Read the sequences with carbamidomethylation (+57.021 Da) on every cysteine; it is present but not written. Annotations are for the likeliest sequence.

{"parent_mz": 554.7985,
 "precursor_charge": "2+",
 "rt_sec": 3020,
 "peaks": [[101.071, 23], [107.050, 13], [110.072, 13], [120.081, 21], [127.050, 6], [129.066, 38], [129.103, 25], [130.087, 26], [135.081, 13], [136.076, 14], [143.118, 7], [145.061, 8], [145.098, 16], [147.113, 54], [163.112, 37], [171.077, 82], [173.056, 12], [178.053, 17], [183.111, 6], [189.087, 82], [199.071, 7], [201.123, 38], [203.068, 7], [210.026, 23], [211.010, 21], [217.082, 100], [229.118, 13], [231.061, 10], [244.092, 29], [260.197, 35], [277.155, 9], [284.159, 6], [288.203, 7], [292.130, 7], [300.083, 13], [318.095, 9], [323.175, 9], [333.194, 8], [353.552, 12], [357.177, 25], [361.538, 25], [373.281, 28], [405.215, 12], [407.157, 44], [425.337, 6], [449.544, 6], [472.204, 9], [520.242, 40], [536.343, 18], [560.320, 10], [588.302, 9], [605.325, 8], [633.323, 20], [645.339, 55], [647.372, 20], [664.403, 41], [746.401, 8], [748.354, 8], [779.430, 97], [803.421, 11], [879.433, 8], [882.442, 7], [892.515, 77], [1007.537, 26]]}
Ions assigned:
y1 +K	147.113
y2 +L	260.197
y3 +L	373.281
y4 +Y	536.343
y5 +Q	664.403
y6 +D	779.430
y7 +L	892.515
y8 +D	1007.537
b2 +TD	217.082
y1-H2O	129.103
y1-NH3	130.087
y5-NH3	647.372
b2-H2O	199.071
a2	189.087
internal-DL-CO	201.123
internal-DL	229.118
internal-DQ	244.092
internal-YL	277.155
internal-QY	292.130
internal-LDQ	357.177
internal-QYL	405.215
internal-DQY	407.157
internal-DLDQ	472.204
internal-LDQY	520.242
immonium Q	101.071
immonium Y	136.076
Interpretation: TDLDQYLLK - secure
Modifications: none; Elemental formula: C50H81N11O17; Intensity explained: 60%; Backbone bonds with an ion: 8 of 8; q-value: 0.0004; Neutral mass: 1107.582 Da

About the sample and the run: The protease here was trypsin. Run on Q Exactive, fragmented with HCD.